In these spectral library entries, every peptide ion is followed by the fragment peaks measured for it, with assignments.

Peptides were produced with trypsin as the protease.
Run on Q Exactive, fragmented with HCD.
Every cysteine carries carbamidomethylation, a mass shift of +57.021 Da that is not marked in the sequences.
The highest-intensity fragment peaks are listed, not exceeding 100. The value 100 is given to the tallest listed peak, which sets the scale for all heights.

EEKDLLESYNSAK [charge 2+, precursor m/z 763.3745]
120.081 3
125.071 3
129.103 100 y1-H2O
130.086 13 y1-NH3
136.076 12 imm(Y)
139.086 2
141.102 5
147.113 18 y1
157.061 2
158.092 3
169.098 3
174.087 2 int NS-CO
175.119 12
186.088 2
195.077 3
199.109 3
200.139 3 y2-H2O
201.124 4 y2-NH3
202.082 6 int NS
213.088 4
215.139 2 int LE-CO
216.098 2
218.151 12 y2
223.108 3
226.118 8
229.120 3 int DL
231.098 9 a2
235.083 2
240.135 12
241.082 4 b2-H2O
243.135 3 int LE
244.129 7 int KD
270.145 2
278.114 4 int YN
283.141 2
287.172 2 y3-H2O
290.146 3
297.158 2
301.187 4
305.182 14 y3
310.176 2
315.204 3
339.202 2
342.202 3 int DLL
345.224 8
347.138 2 int SYN-H2O
351.166 3
357.215 4 int KDL
365.145 3 int SYN
369.178 7 b3-H2O
373.172 3 int EKD
402.199 5 y4-NH3
412.222 2
419.226 14 y4
447.228 3
466.193 11
468.248 3
470.299 3 int KDLL
471.246 2 int DLLE
482.260 2
484.205 33 b4-H2O
502.216 9 b4
569.295 5
581.331 4
582.287 8 y5
597.289 13 b5-H2O
598.300 4
599.339 2
615.299 5 b5
634.337 8
669.320 28 y6
682.380 4
692.359 3
710.372 6 b6-H2O
717.389 3
728.389 3 b6
745.348 2
746.321 2
754.368 5 prec-H2O^2
755.391 6
780.357 6 y7-H2O
781.341 2 y7-NH3
782.345 3
797.421 3
798.364 33 y7
823.449 2
839.419 2 b7-H2O
845.449 5
911.447 36 y8
926.447 2 b8-H2O
946.497 8
1024.531 22 y9
1045.561 4
1082.574 4
1121.549 3 y10-H2O
1122.550 4
1139.559 27 y10
1230.647 6
1267.652 5 y11
1352.682 2
Confidence in the match: confident

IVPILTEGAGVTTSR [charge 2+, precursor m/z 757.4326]
120.081 6
127.162 3
129.102 13
130.086 10
136.076 5
141.102 3
147.113 16
157.133 5
161.549 3
169.097 4
169.133 3
173.128 5 int VT-CO
175.119 9 y1
183.149 100 int PI-CO
185.092 3
185.165 23 a2
199.181 3 int IL-CO
201.087 9
201.124 2 int VT
209.093 4
211.144 79 int PI
213.160 11 b2
215.139 4 int LT
227.176 3 int IL
239.094 3
245.128 3 y2-NH3
260.197 11
272.124 6
282.182 3
299.062 5
310.212 7 b3
324.228 29 int PIL
363.199 6 y3
396.183 3
407.267 8
425.277 6 int PILT
437.309 3
464.245 6 y4
480.254 3
533.273 3
554.320 4 int PILTE
563.317 4 y5
614.620 3
620.336 19 y6
651.862 6
691.373 8 y7
694.356 4
748.396 41 y8
877.437 29 y9
961.475 4
978.484 64 y10
1037.559 4
1054.547 4
1055.552 5
1073.529 3
1074.552 4 y11-NH3
1091.570 65 y11
1129.477 5
1154.631 6
1204.650 8 y12
1253.681 4
1254.684 4
1301.711 20 y13
Confidence in the match: confident

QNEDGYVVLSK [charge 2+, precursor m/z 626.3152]
120.081 16
129.102 97 y1-H2O
130.087 31 y1-NH3
133.043 9
136.076 30 imm(Y)
143.045 7
147.113 53 y1
149.044 7
167.056 11
171.113 6
175.119 10
181.061 32
183.113 8 int LS-H2O
185.056 26
185.165 6
195.040 11
197.103 10
198.088 15
199.071 8
200.140 9
201.124 9 int LS
202.082 9
209.056 21
212.067 9
213.051 15
216.098 7 int NE-CO
216.134 21 y2-H2O
221.086 12
223.082 10
225.043 23
225.098 17 b2-H2O
226.043 10
226.082 37 b2-NH3
227.041 9
227.066 8
230.078 30
234.145 100 y2
239.095 35
241.092 15
243.109 13 b2
244.092 7 int NE
255.145 14
272.172 15
275.081 9
297.101 6
299.061 8
301.059 8
310.104 8
320.161 21 int GYV
324.083 7
336.120 9 int DGY
338.097 14
342.093 15
347.229 75 y3
354.140 9 b3-H2O
355.125 12 b3-NH3
359.121 16 int NED
362.207 6 int YVV
377.146 6
389.110 9
395.155 16
407.119 7
413.167 10
419.228 10 int GYVV
428.288 8 y4-H2O
435.187 12 int DGYV
446.297 47 y4
452.142 6
469.168 9 b4-H2O
492.135 7
510.148 11
516.230 8
527.173 26 b5-NH3
545.367 39 y5
561.314 8
600.293 98
609.195 9
617.299 17
617.806 17 prec-NH3^2
630.290 7
644.235 9
645.219 7
661.260 7
662.248 10
672.221 6
689.255 18 b6-H2O
690.246 18
708.430 8 y6
709.810 16
759.340 11
765.450 32 y7
788.320 34 b7-H2O
819.326 16
880.478 27 y8
887.392 28 b8-H2O
918.392 6
1000.475 7 b9-H2O
1009.518 14 y9
1024.566 7
1047.438 8
Confidence in the match: confident

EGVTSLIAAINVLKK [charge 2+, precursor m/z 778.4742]
120.081 35
129.066 12
129.103 52 y1-H2O
130.087 17 y1-NH3
136.076 28
141.066 10
143.118 15
147.113 31 y1
155.082 14
157.134 7
169.061 19 b2-H2O
169.098 11
169.134 16
171.077 15
173.129 14
175.120 12
183.113 6
183.150 7
185.129 10
187.072 50 b2
197.129 10
199.181 6
200.103 11
201.124 22
214.119 6
215.140 7
216.098 7
228.134 10
240.135 36
242.187 13
243.134 7
258.145 24 a3
268.129 13 b3-H2O
275.208 18 y2
282.181 7
283.142 9
284.162 22 int TSL-H2O
285.160 8
286.140 19 b3
287.136 11
299.173 10 int AIN
302.171 6 int TSL
312.156 7
319.197 8
327.204 15 int INV
341.183 10
351.166 17
354.204 6
358.172 6
369.177 41 b4-H2O
370.249 6
380.157 11
387.187 14 b4
388.293 18 y3
398.167 9
398.241 15 int AINV
420.188 27
421.176 8
438.199 21
455.251 9
456.211 12 b5-H2O
468.241 8
469.205 9
469.278 24
474.208 10
486.231 8
487.358 9 y4
511.325 9
527.357 8
527.786 7
533.316 13
541.302 7
542.289 8
551.284 19
565.334 11
569.293 25 b6-H2O
582.360 23
587.292 14
594.304 8
601.407 21 y5
622.299 13
662.357 6
714.486 18 y6
733.393 16
785.528 32 y7
824.502 25
846.479 14
856.563 92 y8
937.577 7
957.509 13
969.648 100 y9
974.528 20
1009.488 7
1073.602 24
1082.730 31 y10
1144.648 16
1169.764 39 y11
1219.638 10
1258.681 8
1270.816 25 y12
Confidence in the match: confident